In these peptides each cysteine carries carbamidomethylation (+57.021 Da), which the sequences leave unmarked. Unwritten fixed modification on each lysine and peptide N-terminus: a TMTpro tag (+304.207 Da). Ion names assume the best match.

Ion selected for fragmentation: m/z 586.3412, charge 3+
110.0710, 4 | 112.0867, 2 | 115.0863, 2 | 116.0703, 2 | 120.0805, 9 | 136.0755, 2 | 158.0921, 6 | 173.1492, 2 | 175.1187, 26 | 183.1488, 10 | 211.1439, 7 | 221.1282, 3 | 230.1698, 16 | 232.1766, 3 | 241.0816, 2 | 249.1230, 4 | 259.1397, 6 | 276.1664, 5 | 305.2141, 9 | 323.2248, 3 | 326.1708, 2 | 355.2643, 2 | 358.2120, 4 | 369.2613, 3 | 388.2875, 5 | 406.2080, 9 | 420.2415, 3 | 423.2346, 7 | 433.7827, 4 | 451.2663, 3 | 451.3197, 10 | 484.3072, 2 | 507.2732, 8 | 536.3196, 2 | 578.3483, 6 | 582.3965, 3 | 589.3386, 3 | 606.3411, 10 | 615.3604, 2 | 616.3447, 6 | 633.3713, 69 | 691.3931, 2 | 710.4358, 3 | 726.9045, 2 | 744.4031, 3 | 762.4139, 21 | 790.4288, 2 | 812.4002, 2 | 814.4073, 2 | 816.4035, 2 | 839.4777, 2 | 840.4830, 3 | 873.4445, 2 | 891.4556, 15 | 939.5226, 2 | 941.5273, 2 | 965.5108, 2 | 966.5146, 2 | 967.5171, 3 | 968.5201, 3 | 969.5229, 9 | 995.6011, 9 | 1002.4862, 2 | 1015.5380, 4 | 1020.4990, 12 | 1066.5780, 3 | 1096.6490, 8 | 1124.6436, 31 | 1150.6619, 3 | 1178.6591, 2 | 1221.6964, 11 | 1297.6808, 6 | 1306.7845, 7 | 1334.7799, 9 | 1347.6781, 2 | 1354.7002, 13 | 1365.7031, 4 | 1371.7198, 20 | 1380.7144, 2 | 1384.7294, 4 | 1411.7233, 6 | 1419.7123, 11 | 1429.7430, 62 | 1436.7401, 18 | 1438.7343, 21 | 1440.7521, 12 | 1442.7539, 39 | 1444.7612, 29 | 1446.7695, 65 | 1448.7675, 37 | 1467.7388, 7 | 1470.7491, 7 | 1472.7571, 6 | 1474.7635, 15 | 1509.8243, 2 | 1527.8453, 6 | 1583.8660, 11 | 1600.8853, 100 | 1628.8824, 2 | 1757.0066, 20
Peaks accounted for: y5 633.3713, b4 1124.6436, y1 175.1187, y6 762.4139, precursor 1757.0066, y7 891.4556, y8 1020.4990, b5 1221.6964, tag ion 305.2141, b3 995.6011, b6 1334.7799, y3-17 406.2080, immonium F 120.0805, a4 1096.6490, y3 423.2346, a6 1306.7845, y5-17 616.3447, y2-17 259.1397, y1-17 158.0921, y2 276.1664, b2^2 433.7827, PIF internal 358.2120, b1^2 369.2613, y6-18 744.4031, y8-18 1002.4862, y7-18 873.4445, y5-18 615.3604, immonium R-17 112.0867, y4 536.3196
Proposed peptide: KEEEPIFTR
How sure: very strong
Modified residues: only the fixed ones; Molecular formula: C67[13C]14H131N15[15N]4O23; Calculated mass: 1756.0016 Da; Intensity explained: 32%; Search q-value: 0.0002; From protein: Protein PRRC2C (Prrc2c, Q3TLH4); Species: Mus musculus; Precursor neutral mass: 1756.002 Da; Order taken from the database: none

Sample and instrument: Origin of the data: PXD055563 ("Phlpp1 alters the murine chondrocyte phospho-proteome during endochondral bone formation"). Sample source (organism): Mus musculus. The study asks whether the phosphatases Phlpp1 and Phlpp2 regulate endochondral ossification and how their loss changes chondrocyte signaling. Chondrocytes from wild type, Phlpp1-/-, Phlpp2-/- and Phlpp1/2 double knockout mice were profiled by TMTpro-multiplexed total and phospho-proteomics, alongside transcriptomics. The sample was digested using trypsin. Which instrument? Orbitrap Fusion Lumos.